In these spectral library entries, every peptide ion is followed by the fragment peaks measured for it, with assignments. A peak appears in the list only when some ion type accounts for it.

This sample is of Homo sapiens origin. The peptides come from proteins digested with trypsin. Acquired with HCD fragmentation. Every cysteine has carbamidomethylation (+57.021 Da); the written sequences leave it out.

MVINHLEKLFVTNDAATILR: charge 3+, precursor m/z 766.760
974.54 | 100 y9;
203.12 | 55 a2;
873.50 | 55 y8;
644.42 | 54 y6;
231.12 | 42 b2;
759.45 | 37 y7;
1073.61 | 30 y10;
837.44 | 30 b7;
573.38 | 30 y5;
120.08 | 28 imm. F;
175.12 | 24 y1;
1220.67 | 24 y11;
502.34 | 16 y4;
110.07 | 13 imm. H;
708.40 | 12 b6;
595.31 | 11 b5;
613.35 | 6 b10(2+);
365.20 | 6 INH internal;
854.47 | 6 b15-H2O(2+);
251.15 | 6 HL internal;
1225.69 | 6 b10;
252.11 | 6 NH internal;
458.25 | 5 b4
Confidence in the match: 90%

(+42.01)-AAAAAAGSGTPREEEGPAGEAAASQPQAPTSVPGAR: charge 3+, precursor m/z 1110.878
1080.58 | 100 y11;
400.23 | 65 y4;
398.21 | 54 b5;
327.17 | 46 b4;
784.44 | 36 y8;
256.13 | 31 b3;
469.24 | 27 b6;
540.80 | 19 y11(2+);
526.26 | 15 b7;
1295.68 | 15 y13;
297.16 | 12 PQA internal;
1431.69 | 11 y30(2+);
855.48 | 10 y9;
1468.68 | 10 b16;
1366.71 | 10 y14;
226.12 | 9 QP internal;
1411.65 | 9 b15;
185.09 | 8 b2;
613.30 | 8 b8;
1280.64 | 7 y26(2+);
1637.77 | 7 b18 M+1;
771.37 | 7 b10;
1208.64 | 6 y12;
1636.76 | 6 b18;
1467.20 | 5 y31(2+)
Confidence in the match: 99%